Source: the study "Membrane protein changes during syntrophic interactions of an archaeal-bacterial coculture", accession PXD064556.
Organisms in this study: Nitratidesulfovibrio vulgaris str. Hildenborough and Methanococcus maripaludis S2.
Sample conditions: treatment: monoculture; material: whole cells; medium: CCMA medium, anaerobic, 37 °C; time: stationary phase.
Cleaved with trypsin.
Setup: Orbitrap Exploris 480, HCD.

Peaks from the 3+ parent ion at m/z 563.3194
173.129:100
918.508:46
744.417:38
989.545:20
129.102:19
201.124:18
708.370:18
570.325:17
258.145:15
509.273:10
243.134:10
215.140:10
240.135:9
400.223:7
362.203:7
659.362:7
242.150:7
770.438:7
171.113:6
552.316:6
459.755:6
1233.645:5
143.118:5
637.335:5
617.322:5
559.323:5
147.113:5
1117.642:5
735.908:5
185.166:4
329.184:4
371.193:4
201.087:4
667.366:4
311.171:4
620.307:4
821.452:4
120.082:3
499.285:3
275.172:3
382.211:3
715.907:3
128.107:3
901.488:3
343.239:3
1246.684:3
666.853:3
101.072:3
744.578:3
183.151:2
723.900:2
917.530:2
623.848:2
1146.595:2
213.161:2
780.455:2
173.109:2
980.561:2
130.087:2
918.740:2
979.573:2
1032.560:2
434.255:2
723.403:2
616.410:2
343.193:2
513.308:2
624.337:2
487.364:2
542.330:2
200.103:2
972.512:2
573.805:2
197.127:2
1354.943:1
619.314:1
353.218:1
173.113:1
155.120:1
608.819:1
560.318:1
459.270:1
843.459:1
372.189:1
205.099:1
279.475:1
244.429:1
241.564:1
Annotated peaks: 147.113 = y1, 275.172 = y2, 362.203 = y3, 509.273 = y4, 637.335 = y5, 708.370 = y6, 821.452 = y7, 918.508 = y8, 459.755 = y8^2+, 989.545 = y9, 1117.642 = y10, 559.323 = y10^2+, 1246.684 = y11, 623.848 = y11^2+, 659.362 = y12^2+, 715.907 = y13^2+, 744.417 = y14^2+, 201.124 = b2, 258.145 = b3, 770.438 = b8, 434.255 = b9^2+, 129.102 = y1-H2O, 130.087 = y1-NH3, 619.314 = y5-H2O, 620.307 = y5-NH3, 901.488 = y8-NH3, 972.512 = y9-NH3, 735.908 = y14-NH3^2+, 240.135 = b3-H2O, 353.218 = b4-H2O, 173.129 = a2, 143.118 = int(IG-CO), 171.113 = int(IG), 200.103 = int(AQ), 201.087 = int(AE), 242.150 = int(GLA), 311.171 = int(AEK-H2O), 329.184 = int(AEK), 371.193 = int(GLAE), 400.223 = int(AEKA), 101.072 = imm. Q, 120.082 = imm. F
Peptide call: SIGLAEKAPIAQFSQK (confidence 0.99)
Elemental formula: C76H126N20O23
Monoisotopic mass: 1686.9305 Da
Explained intensity: 77%
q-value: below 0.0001
Protein's organism: Methanococcus maripaludis
Observed mass: 1686.936 Da
Order not shown by the fragments: S1-I2